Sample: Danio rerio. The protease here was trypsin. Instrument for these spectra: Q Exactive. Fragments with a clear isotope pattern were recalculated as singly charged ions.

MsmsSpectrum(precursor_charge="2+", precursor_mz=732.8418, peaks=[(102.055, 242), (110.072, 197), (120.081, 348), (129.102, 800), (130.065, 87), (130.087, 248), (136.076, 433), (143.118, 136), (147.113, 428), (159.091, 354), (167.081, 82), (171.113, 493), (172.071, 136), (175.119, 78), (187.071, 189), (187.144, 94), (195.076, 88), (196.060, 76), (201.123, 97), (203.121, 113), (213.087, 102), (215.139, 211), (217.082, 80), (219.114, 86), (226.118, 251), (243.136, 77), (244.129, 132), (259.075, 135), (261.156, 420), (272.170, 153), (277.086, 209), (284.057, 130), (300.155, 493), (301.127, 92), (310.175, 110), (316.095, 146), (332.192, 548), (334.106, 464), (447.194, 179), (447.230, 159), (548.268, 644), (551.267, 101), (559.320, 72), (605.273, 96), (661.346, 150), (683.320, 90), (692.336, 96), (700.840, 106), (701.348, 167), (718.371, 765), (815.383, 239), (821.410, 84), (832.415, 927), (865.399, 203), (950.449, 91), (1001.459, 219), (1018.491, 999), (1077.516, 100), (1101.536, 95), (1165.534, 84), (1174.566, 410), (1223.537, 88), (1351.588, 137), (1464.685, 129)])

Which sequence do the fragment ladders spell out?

Charge 2+ and m/z 732.8418 put the neutral mass of the precursor at 1463.669 Da.

y series, C-terminal end first, starting from the mass of water plus a proton (19.018):
y1 147.113: +128.095 = K
y2 261.156: +114.043 = N
y3 332.192: +71.036 = A
y5 548.268: +216.076 = tentatively D + T, or E + S, order unknown
y6 661.346: +113.078 = L/I
y7 718.371: +57.025 = G
y8 832.415: +114.044 = N
y9 1018.491: +186.076 = W
y10 1165.534: +147.043 = M(+15.99)
y12 1351.588: +186.054 = tentatively A + D, or E + G, order unknown
Spacing between the final y ion and MH+: 113.09 = L/I

Beginning at a proton (1.007), read the b ions from the N-terminus:
b2 171.113: +170.106 = tentatively A + V, or G + L/I, order unknown
b3 300.155: +129.042 = E
b4 447.194: +147.039 = M(+15.99)

The complement of y 1351.588 lies 57.02 from b 171.113: G

These steps get as far as LGEM[Oxidation]WNGL<gap 216.076>ANK, leaving the gaps open. Leu and Ile weigh the same, so both are written L.

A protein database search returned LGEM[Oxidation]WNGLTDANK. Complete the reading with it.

- TD: calculated 216.075, observed 216.076
Calculated mass 1463.671 Da; observed 1463.669 Da.

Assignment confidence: near certain
Fragment ions: {"y1": 147.113, "y2": 261.156, "y3": 332.192, "y5": 548.268, "y6": 661.346, "y7": 718.371, "y8": 832.415, "y9": 1018.491, "y10": 1165.534, "y12": 1351.588, "b2": 171.113, "b3": 300.155, "b4": 447.194, "y1-H2O": 129.102, "y1-NH3": 130.087, "y2-NH3": 244.129, "y7-NH3": 701.348, "y8-NH3": 815.383, "y10-CH4SO": 1101.536, "a2": 143.118, "precursor-CH4SO²⁺": 700.840, "precursor": 1464.685, "int. NG": 172.071, "int. GE": 187.071, "int. LT-CO": 187.144, "int. LT": 215.139, "int. TD": 217.082, "int. EM[Oxidation]-H2O": 259.075, "int. EM[Oxidation]": 277.086, "int. WN": 301.127, "int. GEM[Oxidation]-H2O": 316.095, "int. GEM[Oxidation]": 334.106, "imm E": 102.055, "imm W": 159.091}